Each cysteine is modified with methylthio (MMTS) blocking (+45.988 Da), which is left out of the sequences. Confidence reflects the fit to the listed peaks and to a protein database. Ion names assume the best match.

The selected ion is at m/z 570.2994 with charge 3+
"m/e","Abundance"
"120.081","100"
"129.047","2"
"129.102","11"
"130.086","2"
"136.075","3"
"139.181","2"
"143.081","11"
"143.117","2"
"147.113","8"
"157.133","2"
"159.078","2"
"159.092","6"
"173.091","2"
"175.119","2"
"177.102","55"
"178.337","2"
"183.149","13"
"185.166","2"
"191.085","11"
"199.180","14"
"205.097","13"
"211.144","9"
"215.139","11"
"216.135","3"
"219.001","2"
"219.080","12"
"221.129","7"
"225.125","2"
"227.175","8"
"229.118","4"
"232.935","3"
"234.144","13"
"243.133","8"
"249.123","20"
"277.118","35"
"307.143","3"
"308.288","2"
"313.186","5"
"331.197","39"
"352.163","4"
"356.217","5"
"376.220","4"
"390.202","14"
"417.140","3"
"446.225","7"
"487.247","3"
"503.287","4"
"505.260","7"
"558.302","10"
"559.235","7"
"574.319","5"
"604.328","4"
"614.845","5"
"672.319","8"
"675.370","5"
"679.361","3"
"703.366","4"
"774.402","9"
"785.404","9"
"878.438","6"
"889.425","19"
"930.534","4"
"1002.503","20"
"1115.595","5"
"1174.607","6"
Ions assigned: 147.113 (y1+ +K) | 234.144 (y2+ +S) | 331.197 (y3+ +P) | 446.225 (y4+ +D) | 574.319 (y5+ +K) | 703.366 (y6+ +E) | 774.402 (y7+ +A) | 889.425 (y8+ +D) | 1002.503 (y9+ +L) | 1115.595 (y10+ +L) | 558.302 (y10++) | 614.845 (y11++ +I) | 679.361 (y12++ +E) | 205.097 (b2+ +GF) | 352.163 (b3+ +F) | 129.102 (y1-H2O+) | 130.086 (y1-NH3+) | 216.135 (y2-H2O+) | 313.186 (y3-H2O+) | 177.102 (a2+) | 199.180 (internal-IL-CO) | 215.139 (internal-EI-CO) | 225.125 (internal-EI-H2O) | 227.175 (internal-IL) | 229.118 (internal-LD) | 243.133 (internal-EI) | 249.123 (internal-FE-CO) | 277.118 (internal-FE) | 356.217 (internal-EIL) | 390.202 (internal-FEI) | 503.287 (internal-FEIL) | 120.081 (imm F)
Candidates, best first:
#1 GFFEILLDAEKDPSK (confidence 0.99)
Modifications: none
Source protein: LOW QUALITY PROTEIN: apolipophorins-like (LOC103505251, A0A3Q0IJI9)
Species: Diaphorina citri

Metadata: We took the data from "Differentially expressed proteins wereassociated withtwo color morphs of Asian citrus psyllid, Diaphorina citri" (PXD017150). Organism(s): Diaphorina citri. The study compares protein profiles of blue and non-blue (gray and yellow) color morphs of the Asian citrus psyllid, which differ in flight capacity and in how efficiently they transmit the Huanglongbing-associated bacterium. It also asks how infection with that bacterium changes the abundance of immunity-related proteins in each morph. The digestion used trypsin. Tandem mass spectra were obtained on Q Exactive.